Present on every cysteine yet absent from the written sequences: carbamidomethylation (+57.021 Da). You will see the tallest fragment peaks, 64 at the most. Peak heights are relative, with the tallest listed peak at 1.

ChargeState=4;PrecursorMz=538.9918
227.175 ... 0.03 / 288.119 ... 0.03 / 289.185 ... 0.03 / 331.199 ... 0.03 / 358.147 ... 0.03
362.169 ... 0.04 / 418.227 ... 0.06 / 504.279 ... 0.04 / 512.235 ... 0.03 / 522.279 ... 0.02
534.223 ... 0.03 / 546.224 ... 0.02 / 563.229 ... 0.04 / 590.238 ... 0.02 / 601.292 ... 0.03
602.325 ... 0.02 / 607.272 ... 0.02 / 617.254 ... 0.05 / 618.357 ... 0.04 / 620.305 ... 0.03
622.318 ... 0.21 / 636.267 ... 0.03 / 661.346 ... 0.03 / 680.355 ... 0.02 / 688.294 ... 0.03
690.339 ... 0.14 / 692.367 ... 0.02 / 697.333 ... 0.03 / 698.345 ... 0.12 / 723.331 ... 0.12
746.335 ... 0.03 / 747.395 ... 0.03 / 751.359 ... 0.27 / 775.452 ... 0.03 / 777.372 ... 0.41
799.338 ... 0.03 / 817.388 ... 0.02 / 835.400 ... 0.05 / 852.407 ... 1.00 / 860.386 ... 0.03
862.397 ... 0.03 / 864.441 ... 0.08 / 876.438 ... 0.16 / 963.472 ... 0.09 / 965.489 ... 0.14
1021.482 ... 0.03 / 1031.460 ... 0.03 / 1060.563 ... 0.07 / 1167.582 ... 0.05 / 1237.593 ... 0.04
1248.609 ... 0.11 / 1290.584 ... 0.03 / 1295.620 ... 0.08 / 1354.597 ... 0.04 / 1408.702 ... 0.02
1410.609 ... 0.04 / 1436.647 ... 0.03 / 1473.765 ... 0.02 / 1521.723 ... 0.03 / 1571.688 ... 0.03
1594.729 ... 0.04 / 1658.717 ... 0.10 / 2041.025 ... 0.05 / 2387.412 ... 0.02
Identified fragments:
y4: 512.235
y6 +PN: 723.331
y6++: 362.169
y7 +H: 860.386
y14: 1571.688
y15 +S: 1658.717
y13-CH4SO: 1436.647
y15-CH4SO: 1594.729
Sequence: SFM[Oxidation]ISADM[Oxidation]AHAVHPNYSDK
Conf.: high
PTMs: oxidation on M3 and oxidation on M8
Calculated monoisotopic mass: 2151.9354 Da
Mass error: +1.3 ppm
Measured neutral mass: 2151.938 Da

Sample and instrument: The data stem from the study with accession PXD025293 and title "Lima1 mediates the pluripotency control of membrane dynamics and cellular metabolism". In terms of species, the sample is from Mus musculus. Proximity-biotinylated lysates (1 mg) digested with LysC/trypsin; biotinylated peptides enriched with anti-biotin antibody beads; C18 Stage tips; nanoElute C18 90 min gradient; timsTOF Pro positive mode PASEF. The protease here was trypsin. Instrument = timsTOF Pro. Fragment peaks have been charge-reduced to 1+ wherever their charge could be determined.